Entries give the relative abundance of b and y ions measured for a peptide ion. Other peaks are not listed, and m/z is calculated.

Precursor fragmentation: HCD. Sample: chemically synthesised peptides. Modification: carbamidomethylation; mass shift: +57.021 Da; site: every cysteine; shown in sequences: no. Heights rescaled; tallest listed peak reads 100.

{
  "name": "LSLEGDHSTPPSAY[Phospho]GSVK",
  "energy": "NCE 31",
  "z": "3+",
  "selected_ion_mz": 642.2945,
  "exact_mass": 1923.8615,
  "mz_values": [147.1128,201.1234,246.1812,314.2074,333.2133,352.6544,390.2347,443.2500,444.6968,493.2231,611.2910,633.2643,655.7925,704.3015,741.8167,752.3574,791.3335,806.3380,840.3511,862.8800,888.3863,906.3960,940.4371,985.4390,1086.4867,1173.5188],
  "intensity_values": [11.0,28.0,3.0,1.0,1.0,2.0,4.0,4.0,23.0,100.0,2.0,9.0,5.0,13.0,10.0,4.0,29.0,13.0,1.0,33.0,62.0,48.0,23.0,58.0,9.0,8.0],
  "label": ["y1","b2","y2","b3","y3","y6++","y4","b4","y8++","y9++","b12++","y5","y12++","y6","y14++","b7","y7","y15++","b16++","y16++","y8","y17++","b9","y9","y10","y11"]
}

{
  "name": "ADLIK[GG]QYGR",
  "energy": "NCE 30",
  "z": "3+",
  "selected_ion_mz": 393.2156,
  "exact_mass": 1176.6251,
  "mz_values": [175.1190,187.0713,232.1404,300.1554,383.2037,392.2216,395.2037,439.7458,523.2623,655.3774,765.4002,878.4843],
  "intensity_values": [21.0,41.0,51.0,29.0,26.0,17.0,98.0,21.0,100.0,3.0,88.0,18.0],
  "label": ["y1","b2","y2","b3","y5++","b6++","y3","y6++","y4","b5","y5","y6"]
}

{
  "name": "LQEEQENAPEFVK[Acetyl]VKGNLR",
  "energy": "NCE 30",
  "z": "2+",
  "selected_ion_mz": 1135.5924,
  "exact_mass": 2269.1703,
  "mz_values": [175.1190,242.1499,288.2030,371.1925,402.2459,459.2674,500.2351,587.3624,628.2937,664.8879,686.4308,700.4064,757.3363,821.9492,856.5363,871.3792,885.9785,942.4163,950.4998,955.6047,1015.0211,1079.0504,1102.6731,1231.7157,1328.7686,1399.8057,1414.6486,1513.8485,1642.8911,1770.9497],
  "intensity_values": [8.0,21.0,5.0,13.0,3.0,33.0,8.0,32.0,7.0,7.0,20.0,2.0,7.0,2.0,33.0,4.0,4.0,20.0,10.0,11.0,10.0,2.0,13.0,4.0,100.0,19.0,1.0,17.0,8.0,3.0],
  "label": ["y1","b2","y2","b3","y3","y4","b4","y5","b5","y11++","y6","y12++","b6","y14++","y7","b7","y15++","b8","y16++","y8","y17++","y18++","y9","y10","y11","y12","b12","y13","y14","y15"]
}